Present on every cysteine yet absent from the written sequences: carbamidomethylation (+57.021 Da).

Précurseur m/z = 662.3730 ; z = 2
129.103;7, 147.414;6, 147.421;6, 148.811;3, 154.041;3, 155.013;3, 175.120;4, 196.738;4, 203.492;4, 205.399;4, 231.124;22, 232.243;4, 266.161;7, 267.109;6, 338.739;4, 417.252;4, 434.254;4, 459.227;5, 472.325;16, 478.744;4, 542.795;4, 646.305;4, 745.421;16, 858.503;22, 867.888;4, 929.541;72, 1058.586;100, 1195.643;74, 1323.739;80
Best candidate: KHEAISADILAR (very high, 99%)
Modifications: none
Chemical formula: C57H98N18O18
Matched intensity: 80%
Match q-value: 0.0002
Neutral mass: 1322.731 Da
Residues whose order the peaks leave open: S6-D8, I9-A11
Peak annotations: 175.120 (y1) | 266.161 (b2) | 267.109 (internal HE) | 472.325 (y4) | 745.421 (y7) | 858.503 (y8) | 929.541 (y9) | 1058.586 (y10) | 1195.643 (y11) | 1323.739 (parent)

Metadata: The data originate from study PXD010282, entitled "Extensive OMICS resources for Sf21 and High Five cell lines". The study covers Spodoptera frugiperda and Trichoplusia ni. Recorded for this sample: strain: High Five; material: cells; extract: tryptic peptides, high pH reversed-phase prefractionated; method: MaxQuant Andromeda peak list, HCD FTMS. Digestion of the proteins employed trypsin. Note that fragments of known charge are reported as if singly charged.